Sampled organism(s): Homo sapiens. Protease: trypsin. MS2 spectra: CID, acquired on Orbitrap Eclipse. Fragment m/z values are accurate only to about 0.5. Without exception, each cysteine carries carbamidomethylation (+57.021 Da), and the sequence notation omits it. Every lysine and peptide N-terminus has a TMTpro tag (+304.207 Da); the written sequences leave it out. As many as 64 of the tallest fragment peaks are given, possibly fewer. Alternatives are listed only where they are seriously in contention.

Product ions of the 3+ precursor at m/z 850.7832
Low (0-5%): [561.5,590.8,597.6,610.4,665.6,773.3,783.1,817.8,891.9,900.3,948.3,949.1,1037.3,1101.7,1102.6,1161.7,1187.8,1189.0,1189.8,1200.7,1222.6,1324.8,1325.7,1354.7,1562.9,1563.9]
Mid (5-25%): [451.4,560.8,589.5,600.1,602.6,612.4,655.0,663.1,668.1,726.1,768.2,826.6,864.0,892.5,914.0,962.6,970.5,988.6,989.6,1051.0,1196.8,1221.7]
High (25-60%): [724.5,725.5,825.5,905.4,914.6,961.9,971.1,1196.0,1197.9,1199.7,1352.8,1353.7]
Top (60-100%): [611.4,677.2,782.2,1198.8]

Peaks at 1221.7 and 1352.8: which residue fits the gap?
Difference 131.1, in line with methionine (M) (residue mass 131.0).

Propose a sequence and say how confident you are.
1. RQPSMSETMPLYTLCK (0.99)

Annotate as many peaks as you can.
- 451.4: y1
- 560.8: b7^2+
- 561.5: a2
- 589.5: b2
- 600.1: y7^2+
- 611.4: y2
- 612.4: y2 isotope
- 665.6: y8^2+
- 668.1: b9-H2O^2+
- 677.2: b9^2+
- 724.5: y3
- 782.2: b11^2+
- 825.5: y4
- 826.6: y4 isotope
- 914.0: b13^2+
- 988.6: y5
- 989.6: y5 isotope
- 1101.7: y6
- 1198.8: y7
- 1199.7: y7 isotope
- 1221.7: b8
- 1222.6: b8 isotope
- 1352.8: b9
- 1353.7: b9 isotope
- 1562.9: b11

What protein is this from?
RNA polymerase II subunit A C-terminal domain phosphatase (CTDP1, Q9Y5B0), residues 836 to 851.

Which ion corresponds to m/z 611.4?
m/z 611.4 is due to y2, that is, the last 2 residues (CK), charge 1+.